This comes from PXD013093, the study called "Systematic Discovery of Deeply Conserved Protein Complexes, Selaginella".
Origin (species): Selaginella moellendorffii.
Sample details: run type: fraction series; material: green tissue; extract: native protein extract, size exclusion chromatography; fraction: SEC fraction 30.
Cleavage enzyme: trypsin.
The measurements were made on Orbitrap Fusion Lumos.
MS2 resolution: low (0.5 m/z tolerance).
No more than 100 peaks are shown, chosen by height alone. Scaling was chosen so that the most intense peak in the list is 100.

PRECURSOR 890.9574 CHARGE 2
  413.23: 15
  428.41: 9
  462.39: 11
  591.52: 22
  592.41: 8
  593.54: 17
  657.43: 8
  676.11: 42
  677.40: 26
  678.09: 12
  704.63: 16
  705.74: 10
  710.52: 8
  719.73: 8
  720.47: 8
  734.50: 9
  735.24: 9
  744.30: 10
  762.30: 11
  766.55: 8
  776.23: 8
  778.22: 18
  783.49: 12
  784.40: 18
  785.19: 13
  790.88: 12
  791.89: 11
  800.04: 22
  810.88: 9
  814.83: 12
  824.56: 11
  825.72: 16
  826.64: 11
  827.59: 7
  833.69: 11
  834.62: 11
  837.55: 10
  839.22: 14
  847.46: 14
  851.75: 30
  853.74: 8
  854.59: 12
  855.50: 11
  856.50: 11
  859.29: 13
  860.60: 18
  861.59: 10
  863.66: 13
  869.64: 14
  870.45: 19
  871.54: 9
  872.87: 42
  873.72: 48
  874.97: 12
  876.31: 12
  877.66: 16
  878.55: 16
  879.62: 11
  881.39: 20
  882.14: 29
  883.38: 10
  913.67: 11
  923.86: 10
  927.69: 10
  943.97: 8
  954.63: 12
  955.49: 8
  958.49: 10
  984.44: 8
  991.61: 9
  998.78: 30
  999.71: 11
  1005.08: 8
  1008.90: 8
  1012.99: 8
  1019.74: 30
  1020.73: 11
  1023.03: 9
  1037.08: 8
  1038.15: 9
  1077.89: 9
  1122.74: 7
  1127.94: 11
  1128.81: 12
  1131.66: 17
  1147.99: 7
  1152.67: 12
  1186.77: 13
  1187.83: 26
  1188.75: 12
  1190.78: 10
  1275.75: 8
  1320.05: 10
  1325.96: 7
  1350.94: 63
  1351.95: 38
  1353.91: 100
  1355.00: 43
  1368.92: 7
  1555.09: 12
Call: LLSNPEEFFLETVSR (confidence 99%)
Modified residues: none
Chemical formula: C81H125N19O26
Calculated monoisotopic mass: 1779.9043 Da
Precursor mass error: -2.3 ppm
Bonds covered: 7 of 14
Protein match: Lipoxygenase (LOX11, D8R2L3)
Protein's organism: Selaginella moellendorffii
Neutral mass: 1779.900 Da
Order not shown by the fragments: S3-N4, P5-E7, T12-R15
Assigned peaks: 428.41 (b4) | 462.39 (y4) | 591.52 (y5) | 592.41 (y5+i) | 704.63 (y6) | 766.55 (b7-17) | 778.22 (y13(2+)) | 783.49 (b7) | 833.69 (y7-18) | 834.62 (y7-17 or y14(2+)) | 851.75 (y7) | 882.14 (p-18(2+)) | 913.67 (b8-17) | 998.78 (y8) | 999.71 (y8+i) | 1190.78 (b10) | 1353.91 (y11) | 1355.00 (y11+i) | 1555.09 (y13)